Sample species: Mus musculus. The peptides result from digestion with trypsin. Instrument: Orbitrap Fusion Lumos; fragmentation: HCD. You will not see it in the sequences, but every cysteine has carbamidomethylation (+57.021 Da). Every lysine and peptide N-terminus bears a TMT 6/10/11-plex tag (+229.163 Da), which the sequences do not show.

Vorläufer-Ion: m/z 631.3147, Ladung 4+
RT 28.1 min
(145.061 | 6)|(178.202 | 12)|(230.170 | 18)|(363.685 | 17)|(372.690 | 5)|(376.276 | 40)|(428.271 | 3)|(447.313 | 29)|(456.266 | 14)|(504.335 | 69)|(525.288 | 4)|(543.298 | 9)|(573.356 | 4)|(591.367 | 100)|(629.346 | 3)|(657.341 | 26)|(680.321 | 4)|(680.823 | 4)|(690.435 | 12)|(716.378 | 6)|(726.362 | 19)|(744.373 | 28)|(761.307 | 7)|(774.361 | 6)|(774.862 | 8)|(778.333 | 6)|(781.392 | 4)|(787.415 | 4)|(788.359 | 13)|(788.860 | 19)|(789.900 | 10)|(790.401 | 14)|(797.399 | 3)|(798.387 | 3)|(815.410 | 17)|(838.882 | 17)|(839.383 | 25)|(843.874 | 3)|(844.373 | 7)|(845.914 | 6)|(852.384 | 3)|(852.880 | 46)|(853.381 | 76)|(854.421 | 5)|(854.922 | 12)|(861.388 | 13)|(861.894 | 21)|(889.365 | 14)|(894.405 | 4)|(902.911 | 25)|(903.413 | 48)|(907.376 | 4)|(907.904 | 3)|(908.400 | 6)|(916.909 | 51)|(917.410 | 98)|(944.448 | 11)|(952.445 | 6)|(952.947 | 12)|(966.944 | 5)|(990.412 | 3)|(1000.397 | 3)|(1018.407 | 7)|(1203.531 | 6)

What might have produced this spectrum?
PESNSAEGSDRSEEQVSGAK
ID confidence: firm, 99%

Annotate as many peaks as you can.
mz,ion
145.061,int GS
230.170,tag ion
376.276,y(1)
428.271,a(2)
447.313,y(2)
456.266,b(2)
504.335,y(3)
525.288,b(3)-H2O
543.298,b(3)
573.356,y(4)-H2O
591.367,y(4)
629.346,a(4)
657.341,b(4)
680.321,b(11)++
680.823,b(11)++ 13C
690.435,y(5)
716.378,a(5)
726.362,b(5)-H2O
744.373,b(5)
781.392,y(13)-NH3++
787.415,a(6)
788.359,b(13)++
788.860,b(13)++ 13C
789.900,y(13)++
790.401,y(13)++ 13C
797.399,b(6)-H2O
798.387,b(6)-NH3
815.410,b(6)
843.874,b(14)-H2O++
844.373,b(14)-NH3++
845.914,y(14)-NH3++
852.880,b(14)++
853.381,b(14)++ 13C
854.421,y(14)++
907.904,b(15)-H2O++
908.400,b(15)-NH3++
916.909,b(15)++
917.410,b(15)++ 13C
944.448,b(7)
1203.531,b(10)

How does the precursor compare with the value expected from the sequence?
Computed m/z 631.3147, giving 0.0 ppm error.

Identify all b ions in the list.
b2, b3, b4, b5, b6, b7, b10, b11, b13, b14 and b15.

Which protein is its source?
2-hydroxyacyl-CoA lyase 1 (Hacl1, Q9QXE0), residues 2 to 21 (other genes whose proteins hold it: 1).

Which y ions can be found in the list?
y1, y2, y3, y4, y5, y13 and y14.